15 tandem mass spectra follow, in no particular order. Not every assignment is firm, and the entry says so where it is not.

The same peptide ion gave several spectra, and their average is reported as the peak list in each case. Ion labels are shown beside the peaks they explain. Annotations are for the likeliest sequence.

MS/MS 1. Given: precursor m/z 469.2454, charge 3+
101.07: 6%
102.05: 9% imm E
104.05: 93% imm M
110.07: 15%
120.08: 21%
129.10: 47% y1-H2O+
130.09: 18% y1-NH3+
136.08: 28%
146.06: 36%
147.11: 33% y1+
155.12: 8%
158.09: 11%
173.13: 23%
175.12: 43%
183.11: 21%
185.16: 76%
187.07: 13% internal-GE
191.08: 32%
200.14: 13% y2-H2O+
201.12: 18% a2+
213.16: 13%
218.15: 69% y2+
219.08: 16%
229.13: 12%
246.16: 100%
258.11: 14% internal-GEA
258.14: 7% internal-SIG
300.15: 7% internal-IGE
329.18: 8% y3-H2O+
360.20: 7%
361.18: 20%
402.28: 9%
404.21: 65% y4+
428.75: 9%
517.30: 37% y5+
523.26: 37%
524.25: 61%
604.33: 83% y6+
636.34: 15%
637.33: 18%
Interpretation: DINRRM(+15.99)SIGEAK (90%)

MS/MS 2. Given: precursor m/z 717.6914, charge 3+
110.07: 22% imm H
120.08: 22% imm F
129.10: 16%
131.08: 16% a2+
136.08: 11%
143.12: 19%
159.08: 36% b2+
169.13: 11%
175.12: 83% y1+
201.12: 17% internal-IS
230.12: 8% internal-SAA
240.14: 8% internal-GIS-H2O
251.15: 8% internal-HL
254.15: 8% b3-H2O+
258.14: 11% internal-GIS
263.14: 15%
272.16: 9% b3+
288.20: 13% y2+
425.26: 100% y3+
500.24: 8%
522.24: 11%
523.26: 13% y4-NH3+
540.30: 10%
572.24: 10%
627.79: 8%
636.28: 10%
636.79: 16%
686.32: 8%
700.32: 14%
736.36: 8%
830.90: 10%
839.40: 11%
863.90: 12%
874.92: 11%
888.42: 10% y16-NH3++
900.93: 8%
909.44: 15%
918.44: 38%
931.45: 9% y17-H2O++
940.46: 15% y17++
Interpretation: TGISAAFLGNTAEQVIDHLR and a potassium ion in place of a proton (+37.956 Da), position not fixed by the fragments (90%)

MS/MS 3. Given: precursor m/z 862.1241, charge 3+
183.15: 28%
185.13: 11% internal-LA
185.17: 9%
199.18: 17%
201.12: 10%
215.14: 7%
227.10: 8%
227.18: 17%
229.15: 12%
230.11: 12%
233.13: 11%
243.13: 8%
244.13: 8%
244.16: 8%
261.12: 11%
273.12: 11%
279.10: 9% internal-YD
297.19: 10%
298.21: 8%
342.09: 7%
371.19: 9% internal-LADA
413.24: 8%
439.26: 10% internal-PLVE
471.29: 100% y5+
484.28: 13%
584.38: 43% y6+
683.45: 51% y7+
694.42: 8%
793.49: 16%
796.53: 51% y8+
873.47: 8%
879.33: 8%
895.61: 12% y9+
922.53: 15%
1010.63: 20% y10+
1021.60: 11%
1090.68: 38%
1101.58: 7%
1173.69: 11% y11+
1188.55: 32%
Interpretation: MLADAPLVEVADGEYDVIVLPGGIK (90%)

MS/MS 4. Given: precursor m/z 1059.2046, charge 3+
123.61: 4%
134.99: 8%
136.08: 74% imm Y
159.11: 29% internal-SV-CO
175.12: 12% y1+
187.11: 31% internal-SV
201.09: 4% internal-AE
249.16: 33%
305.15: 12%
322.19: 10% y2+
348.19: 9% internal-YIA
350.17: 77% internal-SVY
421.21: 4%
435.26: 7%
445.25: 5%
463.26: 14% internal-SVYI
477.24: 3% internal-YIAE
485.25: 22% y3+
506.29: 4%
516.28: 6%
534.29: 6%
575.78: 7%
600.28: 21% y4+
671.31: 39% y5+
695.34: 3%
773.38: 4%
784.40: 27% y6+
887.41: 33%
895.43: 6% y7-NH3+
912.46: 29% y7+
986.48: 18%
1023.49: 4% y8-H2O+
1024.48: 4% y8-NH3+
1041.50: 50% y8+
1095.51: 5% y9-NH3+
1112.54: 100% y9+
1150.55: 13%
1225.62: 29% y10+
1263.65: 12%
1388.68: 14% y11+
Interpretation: SYLTVAIGC(+57.02)TGGKHRSVYIAEQLADYFR (90%)

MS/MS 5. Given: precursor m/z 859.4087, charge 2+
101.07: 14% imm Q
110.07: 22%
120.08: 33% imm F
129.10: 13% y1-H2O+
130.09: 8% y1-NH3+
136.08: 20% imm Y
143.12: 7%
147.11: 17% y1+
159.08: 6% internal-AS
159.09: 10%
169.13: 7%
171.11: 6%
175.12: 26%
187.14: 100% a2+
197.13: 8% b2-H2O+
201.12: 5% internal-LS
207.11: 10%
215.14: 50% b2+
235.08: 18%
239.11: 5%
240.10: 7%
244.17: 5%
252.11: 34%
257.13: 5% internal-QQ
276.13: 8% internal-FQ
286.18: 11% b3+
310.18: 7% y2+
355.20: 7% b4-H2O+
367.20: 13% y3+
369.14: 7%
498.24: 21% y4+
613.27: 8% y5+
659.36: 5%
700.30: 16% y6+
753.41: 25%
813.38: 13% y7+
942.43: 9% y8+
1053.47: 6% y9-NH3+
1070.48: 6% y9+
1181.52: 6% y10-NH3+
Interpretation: TIASFQQQ(+0.98)LSDMGYK (98%)

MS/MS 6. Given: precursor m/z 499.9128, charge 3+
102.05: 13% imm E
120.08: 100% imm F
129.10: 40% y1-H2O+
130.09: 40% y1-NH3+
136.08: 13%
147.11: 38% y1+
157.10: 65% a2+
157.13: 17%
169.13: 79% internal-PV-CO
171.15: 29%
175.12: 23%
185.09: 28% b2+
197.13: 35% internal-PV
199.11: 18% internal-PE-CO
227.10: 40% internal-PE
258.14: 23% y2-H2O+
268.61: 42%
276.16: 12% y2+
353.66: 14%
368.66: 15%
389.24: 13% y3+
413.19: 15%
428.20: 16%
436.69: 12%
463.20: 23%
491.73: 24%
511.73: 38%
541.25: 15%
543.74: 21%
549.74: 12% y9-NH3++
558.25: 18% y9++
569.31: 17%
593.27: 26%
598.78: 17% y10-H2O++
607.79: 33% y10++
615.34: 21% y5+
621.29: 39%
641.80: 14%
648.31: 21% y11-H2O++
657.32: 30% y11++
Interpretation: SPVVDISFPEIEK + a potassium ion in place of a proton (+37.956 Da) (site open) (99%)

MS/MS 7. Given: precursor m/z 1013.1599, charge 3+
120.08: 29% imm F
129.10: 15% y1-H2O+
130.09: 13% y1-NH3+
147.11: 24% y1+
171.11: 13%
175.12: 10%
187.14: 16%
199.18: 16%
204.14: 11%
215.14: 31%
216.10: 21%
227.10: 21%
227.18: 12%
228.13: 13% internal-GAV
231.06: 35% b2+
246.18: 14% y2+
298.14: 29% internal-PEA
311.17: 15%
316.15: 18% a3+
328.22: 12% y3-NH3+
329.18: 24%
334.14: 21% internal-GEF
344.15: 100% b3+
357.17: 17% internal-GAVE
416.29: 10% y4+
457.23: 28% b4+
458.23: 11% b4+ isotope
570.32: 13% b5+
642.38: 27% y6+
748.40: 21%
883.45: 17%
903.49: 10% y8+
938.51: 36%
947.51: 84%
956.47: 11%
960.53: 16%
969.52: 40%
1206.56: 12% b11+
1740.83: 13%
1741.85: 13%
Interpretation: DDLLLEEGAVELPEGEFNAAFNPEAVVK with a sodium ion in place of a proton (+21.982 Da) (unlocalised) (90%)

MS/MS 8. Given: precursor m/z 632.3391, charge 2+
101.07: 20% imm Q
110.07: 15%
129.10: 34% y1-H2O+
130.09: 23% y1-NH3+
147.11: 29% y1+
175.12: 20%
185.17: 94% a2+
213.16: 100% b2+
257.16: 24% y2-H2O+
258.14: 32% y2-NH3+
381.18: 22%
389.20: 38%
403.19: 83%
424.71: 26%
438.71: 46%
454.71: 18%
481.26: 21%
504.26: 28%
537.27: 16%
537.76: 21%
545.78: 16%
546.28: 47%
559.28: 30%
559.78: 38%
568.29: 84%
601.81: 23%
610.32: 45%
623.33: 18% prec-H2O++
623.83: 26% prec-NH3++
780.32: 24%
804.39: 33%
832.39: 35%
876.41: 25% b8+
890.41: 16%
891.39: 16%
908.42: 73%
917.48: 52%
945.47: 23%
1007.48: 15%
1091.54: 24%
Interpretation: VLVPTQEAIQK and a potassium ion in place of a proton (+37.956 Da), position not fixed by the fragments (90%)

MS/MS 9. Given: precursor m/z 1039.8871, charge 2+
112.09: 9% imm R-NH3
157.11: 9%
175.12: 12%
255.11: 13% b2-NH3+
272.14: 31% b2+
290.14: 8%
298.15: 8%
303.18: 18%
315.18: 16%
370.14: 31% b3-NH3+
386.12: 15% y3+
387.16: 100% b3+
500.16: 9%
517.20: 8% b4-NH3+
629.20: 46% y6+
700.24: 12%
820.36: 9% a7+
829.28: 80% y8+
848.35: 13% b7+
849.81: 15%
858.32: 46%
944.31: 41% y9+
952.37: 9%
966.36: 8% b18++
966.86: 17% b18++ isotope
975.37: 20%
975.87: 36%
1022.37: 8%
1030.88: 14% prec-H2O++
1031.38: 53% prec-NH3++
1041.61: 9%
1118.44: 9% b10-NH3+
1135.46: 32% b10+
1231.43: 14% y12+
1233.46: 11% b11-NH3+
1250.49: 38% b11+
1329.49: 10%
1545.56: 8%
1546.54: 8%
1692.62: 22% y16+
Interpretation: RDDFANETADDAEAGDSEE + a sodium ion in place of a proton (+21.982 Da) (site open) (99%)

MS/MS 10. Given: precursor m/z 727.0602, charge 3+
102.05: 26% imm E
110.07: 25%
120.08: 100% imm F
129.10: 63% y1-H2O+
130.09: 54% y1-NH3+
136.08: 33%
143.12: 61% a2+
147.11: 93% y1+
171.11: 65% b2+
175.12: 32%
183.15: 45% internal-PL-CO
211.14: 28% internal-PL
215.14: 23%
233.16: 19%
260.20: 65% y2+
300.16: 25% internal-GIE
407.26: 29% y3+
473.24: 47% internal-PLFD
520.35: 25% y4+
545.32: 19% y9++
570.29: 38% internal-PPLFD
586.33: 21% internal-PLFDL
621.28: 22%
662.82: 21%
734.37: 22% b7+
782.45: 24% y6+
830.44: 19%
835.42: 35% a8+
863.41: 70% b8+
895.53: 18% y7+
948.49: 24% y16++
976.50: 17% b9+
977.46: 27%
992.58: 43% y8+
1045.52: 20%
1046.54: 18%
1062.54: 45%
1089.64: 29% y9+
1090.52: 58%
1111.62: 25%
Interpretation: LGIEEGIELNPPLFDLFLK with a sodium ion in place of a proton (+21.982 Da); the site is not settled (99%)

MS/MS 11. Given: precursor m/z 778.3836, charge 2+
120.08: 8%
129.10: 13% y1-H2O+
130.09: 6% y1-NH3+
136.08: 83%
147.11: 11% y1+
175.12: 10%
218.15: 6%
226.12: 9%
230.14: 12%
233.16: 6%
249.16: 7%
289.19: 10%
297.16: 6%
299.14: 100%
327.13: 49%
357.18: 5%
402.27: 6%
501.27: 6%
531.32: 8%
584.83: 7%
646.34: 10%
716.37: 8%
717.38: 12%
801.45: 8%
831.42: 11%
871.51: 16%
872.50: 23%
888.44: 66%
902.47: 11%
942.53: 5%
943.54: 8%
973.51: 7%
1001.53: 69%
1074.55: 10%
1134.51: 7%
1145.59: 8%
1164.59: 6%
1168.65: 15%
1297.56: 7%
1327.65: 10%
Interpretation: EPANDNIDLEAAGVK (60%)

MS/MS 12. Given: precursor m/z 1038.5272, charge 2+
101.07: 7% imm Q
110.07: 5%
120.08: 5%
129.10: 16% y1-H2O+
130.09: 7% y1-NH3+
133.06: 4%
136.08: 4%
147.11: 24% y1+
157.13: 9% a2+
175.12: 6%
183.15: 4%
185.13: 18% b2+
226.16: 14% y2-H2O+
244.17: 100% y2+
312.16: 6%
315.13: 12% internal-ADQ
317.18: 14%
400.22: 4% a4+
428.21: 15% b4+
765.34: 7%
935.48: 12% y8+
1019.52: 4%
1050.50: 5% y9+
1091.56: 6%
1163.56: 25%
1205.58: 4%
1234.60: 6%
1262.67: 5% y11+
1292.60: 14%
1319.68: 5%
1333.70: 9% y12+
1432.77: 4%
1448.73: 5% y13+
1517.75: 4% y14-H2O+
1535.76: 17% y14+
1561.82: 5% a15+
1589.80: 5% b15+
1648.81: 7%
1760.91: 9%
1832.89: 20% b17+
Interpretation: IADQISDAVLDAILEQDPK with a sodium ion in place of a proton (+21.982 Da) (unlocalised) (99%)

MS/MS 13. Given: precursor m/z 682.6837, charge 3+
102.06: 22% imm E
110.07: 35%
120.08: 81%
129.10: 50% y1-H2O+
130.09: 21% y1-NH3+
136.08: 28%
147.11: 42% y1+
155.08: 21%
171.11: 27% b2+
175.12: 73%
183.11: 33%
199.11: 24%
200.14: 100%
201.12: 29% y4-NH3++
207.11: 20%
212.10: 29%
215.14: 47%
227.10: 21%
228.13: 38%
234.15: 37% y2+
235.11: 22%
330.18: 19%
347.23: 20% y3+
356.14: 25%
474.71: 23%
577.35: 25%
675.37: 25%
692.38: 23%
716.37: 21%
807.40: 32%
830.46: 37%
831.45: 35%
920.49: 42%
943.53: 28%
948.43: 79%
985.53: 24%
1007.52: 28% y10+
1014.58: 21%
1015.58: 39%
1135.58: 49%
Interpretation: LGPEEITADIPNVGEAALSK + a sodium ion in place of a proton (+21.982 Da) (site open) (90%)

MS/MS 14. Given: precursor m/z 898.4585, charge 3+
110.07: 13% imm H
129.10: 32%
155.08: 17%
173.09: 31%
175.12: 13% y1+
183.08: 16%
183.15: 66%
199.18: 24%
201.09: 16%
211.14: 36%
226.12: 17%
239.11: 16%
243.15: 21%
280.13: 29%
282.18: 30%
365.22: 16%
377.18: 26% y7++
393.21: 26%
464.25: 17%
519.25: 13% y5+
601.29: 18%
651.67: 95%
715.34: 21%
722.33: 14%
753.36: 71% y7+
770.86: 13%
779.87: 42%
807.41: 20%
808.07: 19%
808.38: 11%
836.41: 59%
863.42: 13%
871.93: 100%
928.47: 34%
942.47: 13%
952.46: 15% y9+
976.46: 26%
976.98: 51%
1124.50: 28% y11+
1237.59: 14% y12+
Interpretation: TRILNKPMNM(+15.99)QLLGDAQPHTGGER (55%); alternatively TRILNKPM(+15.99)NMQLLGDAQPHTGGER (35%)
Localization is not certain.

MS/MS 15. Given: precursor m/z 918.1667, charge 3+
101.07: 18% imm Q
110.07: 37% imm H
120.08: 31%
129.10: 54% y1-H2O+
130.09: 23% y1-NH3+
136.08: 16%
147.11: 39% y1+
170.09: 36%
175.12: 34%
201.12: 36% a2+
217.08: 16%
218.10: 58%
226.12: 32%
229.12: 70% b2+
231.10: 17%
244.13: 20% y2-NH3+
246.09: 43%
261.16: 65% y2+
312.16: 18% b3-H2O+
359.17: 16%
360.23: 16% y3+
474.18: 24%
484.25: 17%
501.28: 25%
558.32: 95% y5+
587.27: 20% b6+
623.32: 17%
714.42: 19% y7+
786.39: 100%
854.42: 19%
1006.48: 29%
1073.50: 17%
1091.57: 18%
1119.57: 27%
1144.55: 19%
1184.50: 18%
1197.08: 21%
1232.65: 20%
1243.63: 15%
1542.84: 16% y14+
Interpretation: IDTEGALLGNIILQVLESHGVPTVNK with a sodium ion in place of a proton (+21.982 Da); the site is not settled (90%)

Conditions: The biological material was derived from Escherichia coli. Method used for fragmentation: HCD.